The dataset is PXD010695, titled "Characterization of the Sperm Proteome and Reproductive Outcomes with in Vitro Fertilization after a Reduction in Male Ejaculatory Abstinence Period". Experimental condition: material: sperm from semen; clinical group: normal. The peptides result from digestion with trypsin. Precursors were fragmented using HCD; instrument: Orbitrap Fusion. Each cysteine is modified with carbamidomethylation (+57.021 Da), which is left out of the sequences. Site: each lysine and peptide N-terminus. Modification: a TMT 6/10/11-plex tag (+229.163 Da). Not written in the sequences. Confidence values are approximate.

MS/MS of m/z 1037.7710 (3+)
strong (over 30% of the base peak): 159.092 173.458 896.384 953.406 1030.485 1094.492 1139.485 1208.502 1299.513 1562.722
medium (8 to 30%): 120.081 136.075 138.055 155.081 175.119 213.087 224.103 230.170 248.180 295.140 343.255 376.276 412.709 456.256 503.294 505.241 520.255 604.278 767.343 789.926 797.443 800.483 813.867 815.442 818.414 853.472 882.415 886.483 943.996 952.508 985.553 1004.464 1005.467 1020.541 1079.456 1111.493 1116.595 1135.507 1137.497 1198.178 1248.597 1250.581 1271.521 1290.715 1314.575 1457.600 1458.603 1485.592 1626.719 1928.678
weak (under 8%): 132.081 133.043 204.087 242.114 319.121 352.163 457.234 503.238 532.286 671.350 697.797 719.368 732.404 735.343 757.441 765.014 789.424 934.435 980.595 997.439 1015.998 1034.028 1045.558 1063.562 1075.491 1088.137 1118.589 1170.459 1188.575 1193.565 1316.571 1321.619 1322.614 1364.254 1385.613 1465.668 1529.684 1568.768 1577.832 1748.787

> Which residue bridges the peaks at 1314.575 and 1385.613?
The observed gap, 71.038, agrees with the residue mass of alanine (A), 71.037.

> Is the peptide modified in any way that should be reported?
Affirmative: oxidation on M24.

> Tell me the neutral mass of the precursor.
3110.291 Da, obtained as 3 × (m/z − 1.00728).

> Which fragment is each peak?
120.081  immonium F
133.043  immonium C(cam)
136.075  immonium Y
159.092  immonium W
175.119  y1
224.103  internal-PGS-H2O
230.170  cleaved tag
242.114  internal-PGS
456.256  y4-CH4SO
520.255  y4
604.278  b4
671.350  y6-CH4SO
735.343  y6
767.343  b5
813.867  y15(2+)
818.414  y7-CH4SO
882.415  y7
896.384  b6
953.406  b7
997.439  y8
1094.492  y9
1111.493  a8
1139.485  b8
1193.565  y10-CH4SO
1250.581  y11-CH4SO
1271.521  a9
1299.513  b9
1314.575  y11
1321.619  y12-CH4SO
1322.614  y12-CH4SO M+1
1385.613  y12
1457.600  a10
1458.603  a10 M+1
1465.668  y14-CH4SO
1485.592  b10
1562.722  y15-CH4SO
1626.719  y15

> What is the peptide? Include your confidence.
1. DGSDYEGWCWPGSAGYPDFTNPTM(+15.99)R - 0.99

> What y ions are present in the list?
y1, y4, y6, y7, y8, y9, y11, y12 and y15.

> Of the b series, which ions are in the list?
b4, b5, b6, b7, b8, b9 and b10.

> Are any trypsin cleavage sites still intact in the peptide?
Missed sites: 0.

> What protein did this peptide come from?
Neutral alpha-glucosidase AB (GANAB, Q14697), residues 494 to 518.